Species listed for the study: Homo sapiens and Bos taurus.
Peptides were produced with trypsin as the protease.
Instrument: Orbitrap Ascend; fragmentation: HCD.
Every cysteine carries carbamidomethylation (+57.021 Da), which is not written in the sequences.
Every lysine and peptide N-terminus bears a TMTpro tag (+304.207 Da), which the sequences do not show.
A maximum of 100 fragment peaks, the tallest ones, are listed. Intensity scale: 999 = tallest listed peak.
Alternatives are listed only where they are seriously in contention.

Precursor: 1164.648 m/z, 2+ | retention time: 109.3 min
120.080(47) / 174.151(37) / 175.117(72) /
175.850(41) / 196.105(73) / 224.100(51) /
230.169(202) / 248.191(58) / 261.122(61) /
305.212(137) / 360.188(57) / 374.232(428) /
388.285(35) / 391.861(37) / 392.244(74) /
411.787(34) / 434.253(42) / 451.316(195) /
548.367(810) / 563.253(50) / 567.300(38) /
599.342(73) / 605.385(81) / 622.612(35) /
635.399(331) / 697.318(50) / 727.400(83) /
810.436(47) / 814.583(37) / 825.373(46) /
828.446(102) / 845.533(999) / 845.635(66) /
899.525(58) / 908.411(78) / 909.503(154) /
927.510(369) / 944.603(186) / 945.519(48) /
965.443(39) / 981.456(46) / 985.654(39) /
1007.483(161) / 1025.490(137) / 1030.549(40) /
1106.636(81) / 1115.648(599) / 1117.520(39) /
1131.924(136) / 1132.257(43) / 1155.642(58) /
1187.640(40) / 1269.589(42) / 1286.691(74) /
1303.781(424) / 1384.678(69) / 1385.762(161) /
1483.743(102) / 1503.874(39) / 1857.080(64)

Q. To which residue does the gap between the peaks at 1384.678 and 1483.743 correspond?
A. They sit 99.065 apart, and that matches valine (V) (residue mass 99.068).

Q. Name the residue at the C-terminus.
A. Lysine [K].

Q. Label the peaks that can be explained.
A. {"PY internal": 261.122, "whole tag": 305.212, "VPY internal": 360.188, "y1": 451.316, "y2": 548.367, "b3-98": 599.342, "y3": 635.399, "b3": 697.318, "b4-98": 727.400, "b4": 825.373, "b5-98": 828.446, "y5": 845.533, "b5-18": 908.411, "b6-98": 927.510, "y6": 944.603, "b6-18": 1007.483, "b6": 1025.490, "precursor-98^2+": 1115.648, "precursor-18^2+": 1155.642, "b9-98": 1286.691, "y9": 1303.781, "b9": 1384.678, "b10-98": 1385.762, "b10": 1483.743, "y14": 1857.080}

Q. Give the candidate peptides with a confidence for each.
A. S(+79.97)PQQTVPYVVPLSPK (90%)

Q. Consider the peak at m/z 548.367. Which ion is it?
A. The annotation at m/z 548.367 is y2, which stands for the last 2 residues (PK), charge 1+.